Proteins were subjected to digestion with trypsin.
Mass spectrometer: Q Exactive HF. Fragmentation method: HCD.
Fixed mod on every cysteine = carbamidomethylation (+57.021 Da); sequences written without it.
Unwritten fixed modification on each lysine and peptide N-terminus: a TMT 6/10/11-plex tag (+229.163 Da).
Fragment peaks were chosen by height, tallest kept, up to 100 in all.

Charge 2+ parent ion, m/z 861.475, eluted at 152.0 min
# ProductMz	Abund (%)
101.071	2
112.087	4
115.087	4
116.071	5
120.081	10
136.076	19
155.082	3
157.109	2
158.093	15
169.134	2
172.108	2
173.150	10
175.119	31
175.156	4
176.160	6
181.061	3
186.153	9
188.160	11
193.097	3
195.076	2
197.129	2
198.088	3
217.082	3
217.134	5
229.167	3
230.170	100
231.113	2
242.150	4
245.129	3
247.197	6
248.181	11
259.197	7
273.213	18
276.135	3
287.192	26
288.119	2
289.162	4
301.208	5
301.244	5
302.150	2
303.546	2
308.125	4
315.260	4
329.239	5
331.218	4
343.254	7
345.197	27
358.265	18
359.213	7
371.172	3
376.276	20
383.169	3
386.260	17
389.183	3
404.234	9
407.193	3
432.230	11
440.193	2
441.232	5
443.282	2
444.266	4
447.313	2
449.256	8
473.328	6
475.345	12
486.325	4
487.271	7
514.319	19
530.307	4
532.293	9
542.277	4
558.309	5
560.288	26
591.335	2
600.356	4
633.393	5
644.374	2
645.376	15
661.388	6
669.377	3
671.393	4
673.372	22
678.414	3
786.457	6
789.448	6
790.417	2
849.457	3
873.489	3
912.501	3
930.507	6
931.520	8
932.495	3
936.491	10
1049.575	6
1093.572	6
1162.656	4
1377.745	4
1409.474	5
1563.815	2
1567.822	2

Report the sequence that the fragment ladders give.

The precursor at m/z 861.475 with charge 2+ has a neutral mass of 1720.935 Da.

y ladder as read from the C-terminus, with water plus a proton (19.018) as the base:
y1 175.119: +156.101 = R
y ion 289.162: +114.043 = a gap consistent with N, or G + G
y ion 530.307: +241.145 = possibly L/I + Q
y ion 849.457: +319.150 = possibly R + Y
y ion 936.491: +87.034 = S
y ion 1049.575: +113.084 = L/I
y ion 1162.656: +113.081 = L/I
y ion 1377.745: +215.089 = possibly N + T, or Q + S
Last y -> MH+ (whole peptide): 344.20 = D with the terminal +229.16

Reading from the N-terminal end, the b series starts at a proton (1.007):
b1 345.197: +344.190 = D with the terminal +229.16
b2 432.230: +87.033 = S
b3 560.288: +128.058 = Q
b4 673.372: +113.084 = L/I
b5 786.457: +113.085 = L/I
b6 873.489: +87.032 = S
b7 930.507: +57.018 = G
b8 1093.572: +163.065 = Y

Between the cleavages of b 1093.572 and y 530.307, by the precursor mass: 99.07 = V

From these steps alone: DSQLLSGYV[241.145 Da][114.043 Da]R. L = Leu or Ile.

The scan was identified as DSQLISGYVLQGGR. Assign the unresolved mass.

241.145 Da is LQ, whose residues add up to 241.143.
114.043 Da is GG, whose residues add up to 114.043.
Its calculated mass is 1720.931 Da, and the precursor gives 1720.935.

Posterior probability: 0.99
Annotated peaks:
101.071	immonium Q
112.087	immonium R-17
136.076	immonium Y
157.109	y1-18
158.093	y1-17
175.119	y1
230.170	whole tag
289.162	y3
308.125	internal SGY
345.197	b1
404.234	a2
407.193	internal SGYV
432.230	b2
530.307	y5
532.293	a3
542.277	b3-18
560.288	b3
645.376	a4
673.372	b4
786.457	b5
849.457	y8
873.489	b6
912.501	b7-18
930.507	b7
936.491	y9
1049.575	y10
1093.572	b8
1162.656	y11
1377.745	y13